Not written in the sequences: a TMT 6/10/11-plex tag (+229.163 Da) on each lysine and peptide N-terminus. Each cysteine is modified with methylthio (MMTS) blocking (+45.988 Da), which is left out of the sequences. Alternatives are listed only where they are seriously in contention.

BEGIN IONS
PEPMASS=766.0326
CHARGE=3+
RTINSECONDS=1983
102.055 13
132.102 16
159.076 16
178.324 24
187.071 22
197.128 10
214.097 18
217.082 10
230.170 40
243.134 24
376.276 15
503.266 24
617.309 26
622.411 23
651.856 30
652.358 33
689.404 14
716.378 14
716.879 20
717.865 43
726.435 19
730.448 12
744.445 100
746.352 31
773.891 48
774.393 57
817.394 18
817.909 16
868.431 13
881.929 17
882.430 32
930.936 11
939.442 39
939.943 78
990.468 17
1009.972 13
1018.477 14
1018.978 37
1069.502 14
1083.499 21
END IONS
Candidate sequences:
1) SGENEAQKEDSEDTGEL (firm)
Modifications: only the fixed ones
Theoretical neutral mass: 2295.0756 Da
Mass error: +0.2 ppm
Explained intensity: 57%
Source protein: SH3 domain-binding glutamic acid-rich protein (Sh3bgr, Q9WUZ7)
Location: 136-152
Organism: Mus musculus
Residues the ladder does not order: S1-E3, Q7-K8, S11-E12, T14-G15
Fragment matches:
| m/z | ion |
|---|---|
| 939.943 | b13++ isotope |
| 774.393 | b10++ isotope |
| 773.891 | b10++ |
| 230.170 | intact tag |
| 939.442 | b13++ |
| 652.358 | b8++ isotope |
| 882.430 | b12++ isotope |
| 746.352 | b5 |
| 651.856 | b8++ |
| 617.309 | b4 |
| 503.266 | b3 |
| 243.134 | y2-H2O |
| 716.879 | b9++ isotope |
| 817.394 | b6 |
| 881.929 | b12++ |
| 132.102 | y1 |
| 1018.477 | b15++ |
| 716.378 | b9++ |
| 1009.972 | b15-NH3++ |
| 102.055 | imm E |
| 930.936 | b13-NH3++ |

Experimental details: The sample derives from Mus musculus. Sample conditions: strain: C57BL/6J; material: quadriceps muscle; extract: TiO2 phosphopeptide enrichment (acetyl-lysine flow-through); sex: male; mixed groups: young, aged, aged + Corylin, pooled reference. Digestion of the proteins employed trypsin. The instrument was Orbitrap Fusion Lumos.